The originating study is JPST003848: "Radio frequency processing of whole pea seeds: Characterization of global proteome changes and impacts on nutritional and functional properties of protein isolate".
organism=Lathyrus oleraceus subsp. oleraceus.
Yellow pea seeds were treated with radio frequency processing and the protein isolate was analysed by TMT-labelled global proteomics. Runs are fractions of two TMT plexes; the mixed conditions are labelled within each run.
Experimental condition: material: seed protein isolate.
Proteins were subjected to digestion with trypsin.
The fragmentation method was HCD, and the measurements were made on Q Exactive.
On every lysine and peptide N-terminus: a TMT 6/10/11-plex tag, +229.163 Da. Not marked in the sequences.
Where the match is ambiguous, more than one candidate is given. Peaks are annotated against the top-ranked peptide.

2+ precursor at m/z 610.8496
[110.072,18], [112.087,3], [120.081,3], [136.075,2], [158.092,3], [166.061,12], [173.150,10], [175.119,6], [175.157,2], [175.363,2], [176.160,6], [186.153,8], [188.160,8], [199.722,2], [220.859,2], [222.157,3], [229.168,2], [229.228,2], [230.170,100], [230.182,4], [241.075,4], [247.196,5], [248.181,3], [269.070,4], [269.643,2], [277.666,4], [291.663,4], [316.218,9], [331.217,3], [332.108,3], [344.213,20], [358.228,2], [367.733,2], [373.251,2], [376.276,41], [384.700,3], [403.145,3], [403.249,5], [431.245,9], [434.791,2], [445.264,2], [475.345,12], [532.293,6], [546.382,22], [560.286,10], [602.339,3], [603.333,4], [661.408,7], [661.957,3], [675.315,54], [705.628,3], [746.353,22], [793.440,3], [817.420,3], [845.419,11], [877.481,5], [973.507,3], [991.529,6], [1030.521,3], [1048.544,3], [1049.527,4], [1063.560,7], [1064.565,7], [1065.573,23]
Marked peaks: 376.276 = y1 +K, 475.345 = y2 +V, 546.382 = y3 +A, 661.408 = y4 +D, 877.481 = y6 +SE, 344.213 = b1 +N, 431.245 = b2 +S, 560.286 = b3 +E, 675.315 = b4 +D, 746.353 = b5 +A, 845.419 = b6 +V, 316.218 = a1, 403.249 = a2, 532.293 = a3, 817.420 = a6, 602.339 = parent-17^2+, 332.108 = internal-SED, 403.145 = internal-SEDA, 230.170 = intact tag
Interpretation: NSEDAVK (very strong)
Modifications: only the fixed ones | Elemental formula: C46[13C]8H91N11[15N]2O18 | Calculated monoisotopic mass: 1219.6814 Da | Order not shown by the fragments: none